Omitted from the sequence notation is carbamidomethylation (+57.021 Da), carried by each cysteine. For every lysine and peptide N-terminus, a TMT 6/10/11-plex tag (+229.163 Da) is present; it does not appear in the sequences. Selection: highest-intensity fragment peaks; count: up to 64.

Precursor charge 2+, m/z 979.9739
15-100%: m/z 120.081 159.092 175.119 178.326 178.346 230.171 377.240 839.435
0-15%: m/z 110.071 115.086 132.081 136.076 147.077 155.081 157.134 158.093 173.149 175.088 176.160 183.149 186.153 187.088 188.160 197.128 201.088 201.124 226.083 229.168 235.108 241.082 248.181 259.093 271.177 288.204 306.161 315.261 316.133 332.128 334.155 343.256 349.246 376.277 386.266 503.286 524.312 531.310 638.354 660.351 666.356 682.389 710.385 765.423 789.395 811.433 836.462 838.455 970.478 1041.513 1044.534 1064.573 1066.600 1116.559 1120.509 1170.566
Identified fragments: 120.081 = immonium F; 158.093 = y1-NH3; 159.092 = immonium W; 175.119 = y1; 230.171 = intact tag; 271.177 = y2-NH3; 288.204 = y2; 332.128 = int. EMA; 349.246 = a1; 377.240 = b1; 524.312 = b2; 531.310 = y4; 660.351 = y5; 682.389 = a3; 710.385 = b3; 789.395 = y6; 839.435 = b4; 970.478 = b5; 1041.513 = b6; 1120.509 = y9; 1170.566 = b7
Top hit: FFWEMAEEEGWIR [0.99]
Intensity explained: 52% | Backbone bonds with an ion: 11 of 12 | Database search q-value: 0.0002 | Neutral mass: 1957.933 Da

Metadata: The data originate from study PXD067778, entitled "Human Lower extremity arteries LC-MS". The specimen is from Homo sapiens. Lower extremity artery tissue from amputations; proteins digested and TMT6-labelled, pooled, analysed by LC-MS/MS on a TripleTOF 5600 with a 95 min gradient, two repeat injections. Sample conditions: material: lower extremity artery. Enzyme used for proteolysis: trypsin. The measurements used TripleTOF 5600 as the mass spectrometer and HCD for fragmentation.